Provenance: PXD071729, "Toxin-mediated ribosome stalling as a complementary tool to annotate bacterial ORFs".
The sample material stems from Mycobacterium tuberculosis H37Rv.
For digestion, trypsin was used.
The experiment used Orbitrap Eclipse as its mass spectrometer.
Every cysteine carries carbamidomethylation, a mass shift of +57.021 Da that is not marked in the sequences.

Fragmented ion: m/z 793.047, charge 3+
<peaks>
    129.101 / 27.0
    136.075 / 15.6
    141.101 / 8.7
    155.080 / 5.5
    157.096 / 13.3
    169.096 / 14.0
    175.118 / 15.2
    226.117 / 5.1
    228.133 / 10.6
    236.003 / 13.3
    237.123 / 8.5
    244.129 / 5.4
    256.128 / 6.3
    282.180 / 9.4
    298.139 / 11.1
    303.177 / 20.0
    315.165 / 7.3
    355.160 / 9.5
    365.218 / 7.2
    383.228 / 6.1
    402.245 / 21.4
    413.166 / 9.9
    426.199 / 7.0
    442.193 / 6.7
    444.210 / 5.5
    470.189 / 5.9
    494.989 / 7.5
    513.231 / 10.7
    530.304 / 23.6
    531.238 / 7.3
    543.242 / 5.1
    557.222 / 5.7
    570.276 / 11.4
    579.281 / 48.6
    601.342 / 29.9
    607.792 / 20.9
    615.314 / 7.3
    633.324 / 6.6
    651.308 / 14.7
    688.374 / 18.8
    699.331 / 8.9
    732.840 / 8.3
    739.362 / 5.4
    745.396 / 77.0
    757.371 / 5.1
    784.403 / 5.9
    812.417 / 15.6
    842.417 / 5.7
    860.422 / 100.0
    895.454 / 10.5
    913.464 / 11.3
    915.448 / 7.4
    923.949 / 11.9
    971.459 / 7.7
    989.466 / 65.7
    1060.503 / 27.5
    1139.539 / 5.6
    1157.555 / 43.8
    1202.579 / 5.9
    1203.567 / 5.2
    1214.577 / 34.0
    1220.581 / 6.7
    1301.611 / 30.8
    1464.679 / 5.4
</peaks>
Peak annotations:
129.101  a2
136.075  Imm-Y
141.101  internal PA-CO
155.080  internal GP
157.096  b2
169.096  internal PA
175.118  y1
226.117  internal GPA
228.133  b3
256.128  internal SPA
282.180  internal PAL
298.139  internal PAE
303.177  y2
315.165  b4
355.160  internal GPAE
383.228  internal PALT
402.245  y3
413.166  internal PAED
426.199  b5-H2O
444.210  b5
470.189  internal PAEDG
513.231  b6-H2O
530.304  y4
531.238  b6
557.222  internal PAEDGS
570.276  y11-H2O++
579.281  y11++
601.342  y5
607.792  y12++
633.324  internal PALTYS
651.308  y13++
688.374  y6
699.331  b8
732.840  y14++
745.396  y7
812.417  b9
842.417  y8-H2O
860.422  y8
895.454  b10-H2O
913.464  b10
923.949  y18++
971.459  y9-H2O
989.466  y9
1060.503  y10
1139.539  y11-H2O
1157.555  y11
1202.579  b13-H2O
1214.577  y12
1220.581  b13
1301.611  y13
1464.679  y14
Peptide candidates:
* GVASESPALTYSGPAEDGSAQVQR - confident
Matched intensity: 91% | Backbone bonds with an ion: 21 of 23 | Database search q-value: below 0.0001 | Measured neutral mass: 2376.119 Da